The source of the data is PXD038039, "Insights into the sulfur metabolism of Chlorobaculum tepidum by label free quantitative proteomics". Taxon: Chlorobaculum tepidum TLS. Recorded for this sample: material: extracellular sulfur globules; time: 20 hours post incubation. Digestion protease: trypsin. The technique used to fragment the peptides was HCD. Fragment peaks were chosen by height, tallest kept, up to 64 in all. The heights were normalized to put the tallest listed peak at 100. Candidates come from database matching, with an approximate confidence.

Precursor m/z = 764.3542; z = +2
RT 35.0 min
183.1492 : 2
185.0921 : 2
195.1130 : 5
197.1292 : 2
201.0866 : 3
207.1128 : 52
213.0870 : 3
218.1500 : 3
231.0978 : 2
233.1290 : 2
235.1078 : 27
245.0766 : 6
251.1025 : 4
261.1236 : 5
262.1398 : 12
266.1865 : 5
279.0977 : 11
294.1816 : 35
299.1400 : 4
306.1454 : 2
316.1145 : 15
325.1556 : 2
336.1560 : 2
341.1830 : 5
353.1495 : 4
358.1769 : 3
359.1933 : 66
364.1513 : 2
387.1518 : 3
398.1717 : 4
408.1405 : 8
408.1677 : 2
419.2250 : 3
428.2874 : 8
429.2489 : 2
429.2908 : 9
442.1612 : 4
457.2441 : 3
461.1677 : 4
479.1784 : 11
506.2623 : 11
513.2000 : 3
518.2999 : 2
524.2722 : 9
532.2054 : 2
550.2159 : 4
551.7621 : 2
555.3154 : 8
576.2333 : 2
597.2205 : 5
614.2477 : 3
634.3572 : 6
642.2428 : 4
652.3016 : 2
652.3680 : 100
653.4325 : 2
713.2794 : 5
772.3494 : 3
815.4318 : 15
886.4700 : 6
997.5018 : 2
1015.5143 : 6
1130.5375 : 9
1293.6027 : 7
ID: AYYDEAYPPVPDK (confident, 99%)
Calculated monoisotopic mass: 1526.6929 Da
Mass error: +0.6 ppm
Intensity explained: 84%
Bond coverage: 9 of 12
Protein: Uncharacterized protein (CT0118, Q8KG50)
Protein positions: 8-20
Taxon: Chlorobaculum tepidum
Interpreted peaks:
185.09  internal PD-CO
195.11  internal PP
197.13  internal PV
201.09  internal EA
207.11  a2
213.09  internal PD
233.13  internal YP-CO
235.11  b2
245.08  internal DE
251.10  internal YD-CO
261.12  internal YP
262.14  y2
279.10  internal YD
294.18  internal PPV
316.11  internal DEA
341.18  y3-H2O
358.18  internal YPP
359.19  y3
364.15  internal EAY
398.17  b3
408.14  internal YDE
442.16  internal YYD
457.24  internal YPPV
479.18  internal YDEA
506.26  internal PPVPD
513.20  b4
555.32  y5
614.25  a5
634.36  y6-H2O
642.24  b5
652.37  y6
713.28  b6
815.43  y7
886.47  y8
997.50  y9-H2O
1015.51  y9
1130.54  y10
1293.60  y11